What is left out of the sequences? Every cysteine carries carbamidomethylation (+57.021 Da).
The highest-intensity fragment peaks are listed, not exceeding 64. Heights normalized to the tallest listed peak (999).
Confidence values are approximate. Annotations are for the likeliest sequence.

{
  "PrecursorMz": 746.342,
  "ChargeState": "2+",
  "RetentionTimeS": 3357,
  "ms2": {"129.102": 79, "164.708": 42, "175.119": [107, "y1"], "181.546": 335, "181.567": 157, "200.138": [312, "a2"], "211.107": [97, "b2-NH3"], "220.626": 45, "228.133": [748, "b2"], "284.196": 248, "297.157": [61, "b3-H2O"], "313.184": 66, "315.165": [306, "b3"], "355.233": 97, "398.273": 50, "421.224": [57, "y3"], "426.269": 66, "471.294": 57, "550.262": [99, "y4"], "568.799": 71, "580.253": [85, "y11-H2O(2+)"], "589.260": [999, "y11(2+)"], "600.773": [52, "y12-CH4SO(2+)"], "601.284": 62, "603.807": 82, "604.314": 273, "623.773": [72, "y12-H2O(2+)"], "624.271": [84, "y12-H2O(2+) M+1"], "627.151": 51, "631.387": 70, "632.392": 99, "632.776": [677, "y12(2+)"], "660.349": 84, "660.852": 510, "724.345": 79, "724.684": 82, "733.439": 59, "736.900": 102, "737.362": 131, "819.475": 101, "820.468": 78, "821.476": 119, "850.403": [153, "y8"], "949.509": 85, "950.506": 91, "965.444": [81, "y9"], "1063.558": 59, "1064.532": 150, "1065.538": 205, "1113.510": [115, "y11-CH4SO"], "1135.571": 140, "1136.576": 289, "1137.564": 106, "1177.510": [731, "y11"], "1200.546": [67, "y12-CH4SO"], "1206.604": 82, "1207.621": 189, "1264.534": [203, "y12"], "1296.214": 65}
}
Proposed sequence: NLSPDDGGSVEVM[Oxidation]R - 0.99
Modifications: oxidation on M13
Intensity explained: 52%
Backbone bonds with an ion: 7 of 13
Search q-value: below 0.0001
Protein: WD repeat domain 36 (Wdr36, Q3TAQ9)
Organism: Mus musculus
Observed mass: 1490.669 Da
Residues the ladder does not order: N1-L2, P4-D5, G7-V10, V12-M13
Further peaks fit a co-eluting peptide: GILAADESTGSIAKR/2 at m/z 744.90, with b3 284.196, b4 355.233, b5 426.269, y6 631.387

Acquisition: Derived from Mus musculus. Experimental condition: strain: immortalized bone-marrow-derived macrophages (iBMDM); material: cells; genotype: wild type; treatment: Pam3CSK4 priming then transfected Kdo2-lipid A (double stimulation); time: 6 h priming then 24 h transfection. Protease used: trypsin. The peptide ions were fragmented by HCD; the mass spectrometer was LTQ Orbitrap Elite.